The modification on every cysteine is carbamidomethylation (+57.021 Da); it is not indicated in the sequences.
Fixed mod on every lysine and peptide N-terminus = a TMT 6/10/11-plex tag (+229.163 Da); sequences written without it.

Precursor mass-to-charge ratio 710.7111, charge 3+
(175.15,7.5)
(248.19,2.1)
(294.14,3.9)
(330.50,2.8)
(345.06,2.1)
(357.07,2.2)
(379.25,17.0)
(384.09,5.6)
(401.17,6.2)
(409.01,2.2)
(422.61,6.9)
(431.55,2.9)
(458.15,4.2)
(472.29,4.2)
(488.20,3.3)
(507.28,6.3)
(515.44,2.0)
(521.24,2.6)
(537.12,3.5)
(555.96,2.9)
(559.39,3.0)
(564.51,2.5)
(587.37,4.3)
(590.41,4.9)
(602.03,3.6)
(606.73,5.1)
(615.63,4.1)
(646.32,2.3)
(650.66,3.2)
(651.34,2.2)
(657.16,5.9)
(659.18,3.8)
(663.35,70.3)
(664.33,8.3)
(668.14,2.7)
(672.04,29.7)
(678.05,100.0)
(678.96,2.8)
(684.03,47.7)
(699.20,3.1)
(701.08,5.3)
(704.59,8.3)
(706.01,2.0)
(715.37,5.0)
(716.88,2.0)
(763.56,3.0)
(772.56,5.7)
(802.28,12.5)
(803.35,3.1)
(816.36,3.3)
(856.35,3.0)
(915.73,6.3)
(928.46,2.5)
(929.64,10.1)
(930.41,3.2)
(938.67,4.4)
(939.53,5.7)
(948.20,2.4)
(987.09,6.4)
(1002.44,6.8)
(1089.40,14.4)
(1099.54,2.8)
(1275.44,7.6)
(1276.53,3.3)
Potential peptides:
1. KTS(+79.97)SVSSISQVSPER (strong)
2. KT(+79.97)SSVSSISQVSPER (very weak)
PTMs: phosphorylation on S3 | Theoretical neutral mass: 2129.1135 Da | Matched intensity: 40% | Protein: Phosphatidylinositol 4-kinase alpha (PI4KA, P42356) | Protein positions: 254-268 | Species: Homo sapiens | Neutral mass: 2129.111 Da
Identified fragments, taking the likeliest candidate:
175.15 → y1 +R
401.17 → y3 +PE
488.20 → y4 +S
715.37 → y6 +QV
802.28 → y7 +S
458.15 → y8++ +I
1002.44 → y9 +S
1089.40 → y10 +S
384.09 → y3-NH3
379.25 → b3-H3PO4++
422.61 → b4-H3PO4++
816.36 → b12-H3PO4++
929.64 → b14-H3PO4++
678.05 → p-H3PO4+++
704.59 → p-H2O+++
803.35 → y7 isotope

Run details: The sample was sourced from Homo sapiens. Experimental condition: material: liver biopsy; clinical group: chronic hepatitis C virus infection; treatment: before and after direct-acting antiviral therapy mixed in TMT plex. For these measurements the instrument was Orbitrap Fusion. Fragment m/z values are accurate only to about 0.5.